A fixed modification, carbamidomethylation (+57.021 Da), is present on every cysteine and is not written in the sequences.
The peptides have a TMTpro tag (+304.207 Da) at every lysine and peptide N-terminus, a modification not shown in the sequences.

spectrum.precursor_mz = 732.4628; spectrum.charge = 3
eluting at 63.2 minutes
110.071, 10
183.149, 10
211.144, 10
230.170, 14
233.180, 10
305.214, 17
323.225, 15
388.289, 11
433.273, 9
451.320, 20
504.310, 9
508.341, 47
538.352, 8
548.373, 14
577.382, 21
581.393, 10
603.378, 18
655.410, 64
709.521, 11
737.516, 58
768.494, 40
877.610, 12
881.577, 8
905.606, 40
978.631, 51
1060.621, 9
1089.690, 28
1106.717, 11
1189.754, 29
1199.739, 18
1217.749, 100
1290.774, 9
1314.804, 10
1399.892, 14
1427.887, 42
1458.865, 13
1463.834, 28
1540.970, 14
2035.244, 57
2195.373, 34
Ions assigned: 183.149: internal-PL-CO, 211.144: internal-PL, 305.214: whole tag, 451.320: y1, 508.341: y2, 655.410: y3, 709.521: a1, 737.516: b1, 768.494: y4, 877.610: a3, 881.577: y5, 905.606: b3, 978.631: y6, 1089.690: b5, 1189.754: a6, 1199.739: b6-H2O, 1217.749: b6, 1290.774: y9, 1314.804: b7, 1399.892: a8, 1427.887: b8, 1458.865: y11, 1540.970: b9, 2195.373: precursor
Top hit: KPAPSQPLLFGK - near certain
Modifications: only the fixed ones; Monoisotopic mass: 2194.3659 Da; Explained intensity: 73%; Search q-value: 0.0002; Protein's organism: Rattus norvegicus; Precursor neutral mass: 2194.367 Da

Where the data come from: This sample is of Rattus norvegicus origin. Conditions of this sample: material: hippocampus; time: aged (70 weeks old at start); tmt mix: ethanol gavage and water gavage rats; fraction: 24. Proteolysis: trypsin. The peptides were measured on Q Exactive HF.